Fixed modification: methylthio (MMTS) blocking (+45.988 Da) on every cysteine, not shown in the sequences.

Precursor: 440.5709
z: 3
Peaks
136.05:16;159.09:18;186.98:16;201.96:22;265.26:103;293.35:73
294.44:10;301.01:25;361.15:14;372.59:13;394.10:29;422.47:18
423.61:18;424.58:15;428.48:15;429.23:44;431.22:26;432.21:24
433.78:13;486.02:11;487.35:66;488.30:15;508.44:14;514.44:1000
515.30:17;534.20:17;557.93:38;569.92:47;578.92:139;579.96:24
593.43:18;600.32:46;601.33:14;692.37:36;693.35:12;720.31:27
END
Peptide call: YEGALWLDKPK [very strong]
PTMs: none
Chemical formula: C63H94N14O17
Theoretical neutral mass: 1318.6921 Da
Precursor error: -1.0 ppm
Matched intensity: 72%
Backbone bonds with an ion: 5 of 10
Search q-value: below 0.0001
Labelled peaks:
- a2+, 265.26
- y4+, 487.35
- y4+ M+1, 488.30
- y9++, 514.44
- b5+, 534.20
- y10-H2O++, 569.92
- y10++, 578.92
- y5+, 600.32
- y5+ M+1, 601.33
- b6+, 720.31

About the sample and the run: Source organism: Bemisia tabaci. The sample: material: whole adult insects; medium: cotton seedlings. The protease here was trypsin. The data come from LTQ Orbitrap Velos. Low-resolution MS/MS; allow 0.5 m/z on fragment masses.